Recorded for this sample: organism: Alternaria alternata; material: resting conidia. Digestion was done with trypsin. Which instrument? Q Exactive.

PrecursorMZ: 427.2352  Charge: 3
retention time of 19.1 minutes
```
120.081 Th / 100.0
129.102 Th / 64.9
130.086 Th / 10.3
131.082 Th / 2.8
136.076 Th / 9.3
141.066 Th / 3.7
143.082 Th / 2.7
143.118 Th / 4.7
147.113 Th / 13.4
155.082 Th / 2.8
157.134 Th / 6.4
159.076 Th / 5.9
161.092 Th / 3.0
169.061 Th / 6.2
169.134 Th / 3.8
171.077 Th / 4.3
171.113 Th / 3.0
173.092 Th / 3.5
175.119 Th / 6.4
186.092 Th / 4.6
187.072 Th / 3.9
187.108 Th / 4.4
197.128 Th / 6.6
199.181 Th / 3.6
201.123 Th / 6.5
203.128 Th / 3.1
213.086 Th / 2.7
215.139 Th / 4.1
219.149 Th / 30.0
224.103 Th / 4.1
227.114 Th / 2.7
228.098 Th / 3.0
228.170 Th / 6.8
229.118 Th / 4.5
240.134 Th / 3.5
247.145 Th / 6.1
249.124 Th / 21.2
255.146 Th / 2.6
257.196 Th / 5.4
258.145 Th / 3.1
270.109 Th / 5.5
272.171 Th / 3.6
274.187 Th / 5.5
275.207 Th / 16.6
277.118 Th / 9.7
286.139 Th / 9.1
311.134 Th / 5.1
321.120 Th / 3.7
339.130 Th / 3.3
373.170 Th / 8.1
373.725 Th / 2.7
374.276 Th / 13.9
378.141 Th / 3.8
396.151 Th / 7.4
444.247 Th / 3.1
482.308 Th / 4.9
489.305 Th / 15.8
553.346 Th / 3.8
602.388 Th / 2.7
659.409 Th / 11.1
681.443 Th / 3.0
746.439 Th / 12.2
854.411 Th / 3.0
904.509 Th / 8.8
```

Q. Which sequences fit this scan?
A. VFEGTSGIDVKK
Certainty: 0.99

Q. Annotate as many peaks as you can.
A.
m/z 147.113: y1
m/z 275.207: y2
m/z 374.276: y3
m/z 489.305: y4
m/z 602.388: y5
m/z 659.409: y6
m/z 746.439: y7
m/z 373.725: y7²⁺
m/z 904.509: y9
m/z 247.145: b2
m/z 129.102: y1-H2O
m/z 130.086: y1-NH3
m/z 257.196: y2-H2O
m/z 444.247: y9-NH3²⁺
m/z 219.149: a2
m/z 131.082: internal GT-CO
m/z 141.066: internal GT-H2O
m/z 143.118: internal GI-CO
m/z 159.076: internal GT
m/z 169.061: internal EG-H2O
m/z 171.113: internal GI
m/z 187.072: internal EG
m/z 201.123: internal ID-CO
m/z 228.170: internal VK
m/z 229.118: internal ID
m/z 240.134: internal SGI-H2O
m/z 249.124: internal FE-CO
m/z 258.145: internal SGI
m/z 277.118: internal FE
m/z 286.139: internal GID
m/z 373.170: internal SGID
m/z 120.081: imm. F

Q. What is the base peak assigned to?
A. m/z 120.081 is labelled imm. F, which refers to the immonium ion of phenylalanine.